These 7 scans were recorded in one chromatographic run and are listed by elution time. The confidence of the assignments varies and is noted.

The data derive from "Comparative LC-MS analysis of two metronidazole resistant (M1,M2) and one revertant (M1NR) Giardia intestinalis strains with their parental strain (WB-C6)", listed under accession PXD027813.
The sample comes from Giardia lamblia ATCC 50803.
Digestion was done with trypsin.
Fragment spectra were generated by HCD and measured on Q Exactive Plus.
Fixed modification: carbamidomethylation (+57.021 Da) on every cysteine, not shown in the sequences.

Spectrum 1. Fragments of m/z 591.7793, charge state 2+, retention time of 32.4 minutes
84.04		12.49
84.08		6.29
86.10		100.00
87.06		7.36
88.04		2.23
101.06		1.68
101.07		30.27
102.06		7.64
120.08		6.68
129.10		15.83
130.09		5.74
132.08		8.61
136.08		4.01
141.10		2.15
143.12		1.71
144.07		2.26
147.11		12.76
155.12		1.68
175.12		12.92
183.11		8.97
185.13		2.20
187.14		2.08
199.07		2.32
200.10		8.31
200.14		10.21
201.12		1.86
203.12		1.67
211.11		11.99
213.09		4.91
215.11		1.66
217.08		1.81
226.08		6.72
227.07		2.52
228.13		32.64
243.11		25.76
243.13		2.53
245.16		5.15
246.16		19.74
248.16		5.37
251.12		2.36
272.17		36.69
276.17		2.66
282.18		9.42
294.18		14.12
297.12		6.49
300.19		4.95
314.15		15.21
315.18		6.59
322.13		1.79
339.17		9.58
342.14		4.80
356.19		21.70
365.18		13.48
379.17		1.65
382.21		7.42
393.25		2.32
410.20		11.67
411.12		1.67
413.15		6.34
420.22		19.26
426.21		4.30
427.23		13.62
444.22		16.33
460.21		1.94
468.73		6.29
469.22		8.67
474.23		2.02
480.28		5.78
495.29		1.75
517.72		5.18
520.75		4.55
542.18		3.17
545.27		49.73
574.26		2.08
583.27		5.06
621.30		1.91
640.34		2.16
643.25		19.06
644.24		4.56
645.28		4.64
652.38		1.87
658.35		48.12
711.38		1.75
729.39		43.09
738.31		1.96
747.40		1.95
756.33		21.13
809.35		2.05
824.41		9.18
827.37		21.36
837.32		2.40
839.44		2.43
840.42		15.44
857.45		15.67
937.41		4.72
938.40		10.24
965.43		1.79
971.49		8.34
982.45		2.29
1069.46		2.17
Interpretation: no peptide assigned

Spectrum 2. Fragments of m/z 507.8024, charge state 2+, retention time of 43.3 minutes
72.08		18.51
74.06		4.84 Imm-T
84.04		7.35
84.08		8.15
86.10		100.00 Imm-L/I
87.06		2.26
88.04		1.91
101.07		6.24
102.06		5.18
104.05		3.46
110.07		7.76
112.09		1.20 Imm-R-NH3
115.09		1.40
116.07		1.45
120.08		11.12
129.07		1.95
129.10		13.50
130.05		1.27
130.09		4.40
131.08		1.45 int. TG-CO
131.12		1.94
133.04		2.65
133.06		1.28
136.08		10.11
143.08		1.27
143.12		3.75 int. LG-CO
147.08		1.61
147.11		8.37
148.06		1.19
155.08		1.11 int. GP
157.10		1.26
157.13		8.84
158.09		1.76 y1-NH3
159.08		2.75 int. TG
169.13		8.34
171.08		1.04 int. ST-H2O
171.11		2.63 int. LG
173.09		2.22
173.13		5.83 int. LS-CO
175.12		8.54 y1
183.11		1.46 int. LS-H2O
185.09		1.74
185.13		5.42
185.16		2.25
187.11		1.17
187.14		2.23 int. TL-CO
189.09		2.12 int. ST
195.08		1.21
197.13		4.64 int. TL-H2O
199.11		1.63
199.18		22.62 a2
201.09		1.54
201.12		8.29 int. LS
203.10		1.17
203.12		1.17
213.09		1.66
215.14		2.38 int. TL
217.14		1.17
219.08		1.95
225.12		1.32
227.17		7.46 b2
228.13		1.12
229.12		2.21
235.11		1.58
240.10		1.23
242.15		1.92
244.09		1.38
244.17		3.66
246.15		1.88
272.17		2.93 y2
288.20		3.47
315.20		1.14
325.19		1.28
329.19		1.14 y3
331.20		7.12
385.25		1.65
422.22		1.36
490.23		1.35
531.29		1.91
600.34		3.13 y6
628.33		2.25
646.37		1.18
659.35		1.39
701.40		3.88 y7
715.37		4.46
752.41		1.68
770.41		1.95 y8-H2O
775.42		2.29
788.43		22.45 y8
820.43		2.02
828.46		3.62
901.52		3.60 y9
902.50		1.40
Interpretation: ILSTGTLGPR, 0.85

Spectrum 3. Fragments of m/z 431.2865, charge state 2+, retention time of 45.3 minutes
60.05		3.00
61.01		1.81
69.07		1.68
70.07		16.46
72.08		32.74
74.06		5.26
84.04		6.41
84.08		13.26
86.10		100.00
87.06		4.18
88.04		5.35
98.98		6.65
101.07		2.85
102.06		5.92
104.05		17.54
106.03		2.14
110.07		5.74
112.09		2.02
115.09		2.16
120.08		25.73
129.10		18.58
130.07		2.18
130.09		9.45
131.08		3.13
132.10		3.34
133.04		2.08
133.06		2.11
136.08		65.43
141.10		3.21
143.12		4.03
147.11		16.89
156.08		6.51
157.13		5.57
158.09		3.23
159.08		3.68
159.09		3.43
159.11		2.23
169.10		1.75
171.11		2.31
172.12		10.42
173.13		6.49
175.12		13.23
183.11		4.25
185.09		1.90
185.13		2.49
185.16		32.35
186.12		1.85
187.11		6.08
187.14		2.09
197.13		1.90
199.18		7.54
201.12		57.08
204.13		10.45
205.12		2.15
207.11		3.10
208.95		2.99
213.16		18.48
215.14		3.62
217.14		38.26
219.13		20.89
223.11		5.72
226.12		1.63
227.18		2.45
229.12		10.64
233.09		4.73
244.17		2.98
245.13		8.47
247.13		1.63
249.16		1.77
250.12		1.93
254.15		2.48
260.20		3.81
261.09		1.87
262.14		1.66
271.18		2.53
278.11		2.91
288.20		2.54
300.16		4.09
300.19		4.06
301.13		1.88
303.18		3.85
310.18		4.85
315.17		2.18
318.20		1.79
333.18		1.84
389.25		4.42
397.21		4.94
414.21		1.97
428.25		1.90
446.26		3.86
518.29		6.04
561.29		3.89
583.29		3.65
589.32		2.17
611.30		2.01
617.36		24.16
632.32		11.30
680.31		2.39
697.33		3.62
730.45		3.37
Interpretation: unassigned
Some peaks fit a peptide that may have been co-isolated: DLADLEGK, charge 2, m/z 430.72; its peaks: 147.11 -> y1, 204.13 -> y2, 229.12 -> b2, 300.16 -> b3, 333.18 -> y3, 446.26 -> y4, 561.29 -> y5, 632.32 -> y6

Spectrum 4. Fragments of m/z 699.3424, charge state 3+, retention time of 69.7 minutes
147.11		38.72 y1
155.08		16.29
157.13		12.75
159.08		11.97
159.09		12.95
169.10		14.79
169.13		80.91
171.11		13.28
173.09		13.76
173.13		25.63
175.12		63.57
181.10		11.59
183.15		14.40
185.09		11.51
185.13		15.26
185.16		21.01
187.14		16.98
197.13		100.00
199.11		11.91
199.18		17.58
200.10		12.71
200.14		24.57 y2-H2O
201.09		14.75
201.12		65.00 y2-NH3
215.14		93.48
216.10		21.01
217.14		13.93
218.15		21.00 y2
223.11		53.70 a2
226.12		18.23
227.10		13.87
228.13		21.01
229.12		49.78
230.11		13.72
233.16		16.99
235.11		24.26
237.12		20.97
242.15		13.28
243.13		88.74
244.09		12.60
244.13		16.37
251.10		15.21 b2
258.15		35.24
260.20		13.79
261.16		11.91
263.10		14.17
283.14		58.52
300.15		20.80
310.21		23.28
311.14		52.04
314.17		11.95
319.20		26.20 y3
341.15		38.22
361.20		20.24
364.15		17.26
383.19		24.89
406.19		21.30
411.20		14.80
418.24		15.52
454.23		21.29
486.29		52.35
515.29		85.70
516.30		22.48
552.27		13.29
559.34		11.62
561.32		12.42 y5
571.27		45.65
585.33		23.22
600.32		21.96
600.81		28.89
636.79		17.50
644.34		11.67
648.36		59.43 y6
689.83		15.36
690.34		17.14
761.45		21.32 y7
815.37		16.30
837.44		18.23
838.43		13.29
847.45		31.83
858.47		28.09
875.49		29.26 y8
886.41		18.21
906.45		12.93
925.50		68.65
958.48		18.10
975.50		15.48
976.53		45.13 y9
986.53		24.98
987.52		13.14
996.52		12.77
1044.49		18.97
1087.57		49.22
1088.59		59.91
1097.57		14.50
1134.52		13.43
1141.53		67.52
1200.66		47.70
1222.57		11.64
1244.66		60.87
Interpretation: SYGNTTDGPGGITNISEITAK, 0.90

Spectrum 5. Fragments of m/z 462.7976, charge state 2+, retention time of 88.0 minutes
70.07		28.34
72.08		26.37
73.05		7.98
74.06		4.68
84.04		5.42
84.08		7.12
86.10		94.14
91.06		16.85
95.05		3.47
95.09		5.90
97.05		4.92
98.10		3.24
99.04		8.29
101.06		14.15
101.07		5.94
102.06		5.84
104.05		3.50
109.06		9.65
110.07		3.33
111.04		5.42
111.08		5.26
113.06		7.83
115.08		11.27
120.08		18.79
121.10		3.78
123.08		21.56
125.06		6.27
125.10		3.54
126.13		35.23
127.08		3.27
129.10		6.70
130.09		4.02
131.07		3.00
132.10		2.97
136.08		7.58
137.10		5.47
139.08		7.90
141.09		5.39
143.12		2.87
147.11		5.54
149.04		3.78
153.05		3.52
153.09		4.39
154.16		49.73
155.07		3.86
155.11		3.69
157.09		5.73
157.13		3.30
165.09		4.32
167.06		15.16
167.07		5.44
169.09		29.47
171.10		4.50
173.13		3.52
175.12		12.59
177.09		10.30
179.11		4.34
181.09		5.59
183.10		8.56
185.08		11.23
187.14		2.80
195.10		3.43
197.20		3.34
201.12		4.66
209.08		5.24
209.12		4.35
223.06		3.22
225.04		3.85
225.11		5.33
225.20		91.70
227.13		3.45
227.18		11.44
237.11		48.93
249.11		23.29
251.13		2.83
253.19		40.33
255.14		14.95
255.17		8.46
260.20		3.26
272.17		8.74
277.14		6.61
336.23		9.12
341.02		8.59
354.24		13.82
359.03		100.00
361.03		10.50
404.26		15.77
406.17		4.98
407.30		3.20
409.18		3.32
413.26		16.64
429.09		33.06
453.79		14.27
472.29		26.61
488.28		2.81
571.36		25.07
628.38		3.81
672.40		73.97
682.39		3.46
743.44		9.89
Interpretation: not identified

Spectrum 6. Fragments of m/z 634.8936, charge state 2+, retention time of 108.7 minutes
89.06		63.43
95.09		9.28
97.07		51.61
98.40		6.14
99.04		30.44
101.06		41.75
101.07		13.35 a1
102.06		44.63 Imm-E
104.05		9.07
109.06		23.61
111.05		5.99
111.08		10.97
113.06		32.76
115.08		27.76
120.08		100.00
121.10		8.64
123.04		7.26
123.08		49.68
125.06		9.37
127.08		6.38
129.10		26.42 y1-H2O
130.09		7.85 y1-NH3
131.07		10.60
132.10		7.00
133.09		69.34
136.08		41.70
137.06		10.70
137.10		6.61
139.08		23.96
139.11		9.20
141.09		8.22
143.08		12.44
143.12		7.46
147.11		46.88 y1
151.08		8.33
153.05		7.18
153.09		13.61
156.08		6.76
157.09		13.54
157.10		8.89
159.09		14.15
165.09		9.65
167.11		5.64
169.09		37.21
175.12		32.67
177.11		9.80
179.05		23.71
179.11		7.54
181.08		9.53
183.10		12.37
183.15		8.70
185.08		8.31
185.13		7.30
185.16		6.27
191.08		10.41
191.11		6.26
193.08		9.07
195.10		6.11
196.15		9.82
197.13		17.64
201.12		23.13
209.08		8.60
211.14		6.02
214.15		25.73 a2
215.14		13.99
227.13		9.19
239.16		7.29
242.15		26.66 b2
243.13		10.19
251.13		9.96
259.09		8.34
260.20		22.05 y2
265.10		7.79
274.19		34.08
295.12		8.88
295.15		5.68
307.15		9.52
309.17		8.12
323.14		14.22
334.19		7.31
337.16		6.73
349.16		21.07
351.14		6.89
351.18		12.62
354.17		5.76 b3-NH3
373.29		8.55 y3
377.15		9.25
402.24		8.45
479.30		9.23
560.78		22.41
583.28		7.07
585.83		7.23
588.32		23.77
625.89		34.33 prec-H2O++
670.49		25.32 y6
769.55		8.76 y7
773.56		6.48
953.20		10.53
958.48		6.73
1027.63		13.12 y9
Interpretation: QLEEVLLAIIK, 0.55

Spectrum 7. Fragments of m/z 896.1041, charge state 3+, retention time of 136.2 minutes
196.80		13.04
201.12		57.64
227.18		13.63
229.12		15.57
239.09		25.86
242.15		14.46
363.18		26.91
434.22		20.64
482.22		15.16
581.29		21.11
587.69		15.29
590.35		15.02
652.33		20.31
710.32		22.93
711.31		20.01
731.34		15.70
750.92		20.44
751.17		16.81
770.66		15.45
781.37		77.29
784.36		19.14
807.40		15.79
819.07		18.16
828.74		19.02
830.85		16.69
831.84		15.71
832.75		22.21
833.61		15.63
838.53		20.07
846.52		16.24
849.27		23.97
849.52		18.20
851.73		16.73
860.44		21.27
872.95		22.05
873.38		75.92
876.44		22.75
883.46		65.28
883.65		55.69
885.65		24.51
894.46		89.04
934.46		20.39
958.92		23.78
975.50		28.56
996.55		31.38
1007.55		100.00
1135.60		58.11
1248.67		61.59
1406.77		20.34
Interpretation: unknown